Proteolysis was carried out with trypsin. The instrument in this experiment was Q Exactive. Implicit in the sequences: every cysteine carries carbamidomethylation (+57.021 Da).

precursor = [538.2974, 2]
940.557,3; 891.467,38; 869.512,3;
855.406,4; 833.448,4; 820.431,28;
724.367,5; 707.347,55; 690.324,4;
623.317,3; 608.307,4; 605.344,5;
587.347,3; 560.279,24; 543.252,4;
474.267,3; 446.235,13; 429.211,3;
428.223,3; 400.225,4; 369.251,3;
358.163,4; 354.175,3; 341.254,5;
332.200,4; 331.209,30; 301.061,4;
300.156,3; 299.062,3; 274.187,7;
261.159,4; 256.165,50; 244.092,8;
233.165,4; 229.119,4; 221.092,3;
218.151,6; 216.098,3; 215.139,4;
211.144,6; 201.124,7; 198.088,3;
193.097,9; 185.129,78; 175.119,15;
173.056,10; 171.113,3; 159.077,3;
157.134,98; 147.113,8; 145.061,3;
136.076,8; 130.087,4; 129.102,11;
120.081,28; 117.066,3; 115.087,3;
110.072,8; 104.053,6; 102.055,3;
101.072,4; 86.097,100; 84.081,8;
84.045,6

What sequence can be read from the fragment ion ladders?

Taking the precursor at m/z 538.2974 with its charge of 2+, we get a neutral mass of 1074.580 Da.

The y ladder begins at 19.018 (water plus a proton) and is read from the C-terminus:
y1 175.119: +156.101 = R
y2 274.187: +99.068 = V
y3 331.209: +57.022 = G
y4 446.235: +115.026 = D
y5 560.279: +114.044 = N
y6 707.347: +147.068 = F
y7 820.431: +113.084 = L/I
y8 891.467: +71.036 = A
How far from the last y ion to MH+? 184.12 = a gap that may be A + L/I (this step gives no order)

Reading the b ions from the N-terminus, with a proton (1.007) as the start:
b2 185.129: +184.122 = a gap that may be A + L/I (this step gives no order)
b3 256.165: +71.036 = A
b4 369.251: +113.086 = L/I

These steps get as far as (184.122 Da)ALFNDGVR, leaving the gaps open. Any L could be I.

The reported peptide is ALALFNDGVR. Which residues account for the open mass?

184.122: AL, 184.121 by calculation
The peptide's calculated mass is 1074.582 Da.

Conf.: very high
Annotation:
  175.12 y1
  274.19 y2
  331.21 y3
  446.24 y4
  560.28 y5
  707.35 y6
  354.18 y6 2+
  820.43 y7
  891.47 y8
  185.13 b2
  256.17 b3
  369.25 b4
  428.22 y4-H2O
  429.21 y4-NH3
  543.25 y5-NH3
  690.32 y6-NH3
  157.13 a2
  341.25 a4
  145.06 internal-DG-CO
  173.06 internal-DG
  233.17 internal-LF-CO
  261.16 internal-LF
  86.10 immonium L/I
  120.08 immonium F